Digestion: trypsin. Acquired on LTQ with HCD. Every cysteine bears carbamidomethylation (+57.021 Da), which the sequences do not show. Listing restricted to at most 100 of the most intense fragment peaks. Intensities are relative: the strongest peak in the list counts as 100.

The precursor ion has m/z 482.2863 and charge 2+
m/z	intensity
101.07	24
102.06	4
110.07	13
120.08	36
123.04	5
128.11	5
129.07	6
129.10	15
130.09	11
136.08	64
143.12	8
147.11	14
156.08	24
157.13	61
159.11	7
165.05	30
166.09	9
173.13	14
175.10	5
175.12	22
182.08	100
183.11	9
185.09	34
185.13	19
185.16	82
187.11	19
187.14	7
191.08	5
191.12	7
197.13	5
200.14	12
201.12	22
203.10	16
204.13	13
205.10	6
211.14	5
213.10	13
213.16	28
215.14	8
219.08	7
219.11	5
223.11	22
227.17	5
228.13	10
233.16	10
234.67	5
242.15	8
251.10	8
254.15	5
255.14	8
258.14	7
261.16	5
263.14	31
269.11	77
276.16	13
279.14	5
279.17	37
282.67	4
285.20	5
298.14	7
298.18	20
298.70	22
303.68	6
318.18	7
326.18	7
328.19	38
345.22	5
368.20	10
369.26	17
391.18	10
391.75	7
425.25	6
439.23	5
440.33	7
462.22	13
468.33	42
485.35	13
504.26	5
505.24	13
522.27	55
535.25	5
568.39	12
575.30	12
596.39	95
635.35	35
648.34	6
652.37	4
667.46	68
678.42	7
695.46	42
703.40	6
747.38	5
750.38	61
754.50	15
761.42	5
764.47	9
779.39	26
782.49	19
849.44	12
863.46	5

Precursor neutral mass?
The expression (m/z − 1.00728) × 2 evaluates to 962.558 Da.

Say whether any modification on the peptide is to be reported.
No reportable modification.

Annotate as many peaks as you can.
101.07 [imm Q], 136.08 [imm Y], 182.08 [y1], 234.67 [b4²⁺], 251.10 [y2-H2O], 269.11 [y2], 298.70 [b5²⁺], 369.26 [b3], 391.75 [b7²⁺], 440.33 [a4], 468.33 [b4], 568.39 [a5], 596.39 [b5], 667.46 [a6], 695.46 [b6], 754.50 [a7], 764.47 [b7-H2O], 782.49 [b7]

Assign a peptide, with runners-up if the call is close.
* RVIVQVSY: fairly confident, 95%

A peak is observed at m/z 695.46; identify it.
Ion b6 is the peak at m/z 695.46: the first 6 residues (RVIVQV), charge 1+.

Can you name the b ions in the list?
b3, b4, b5, b6 and b7.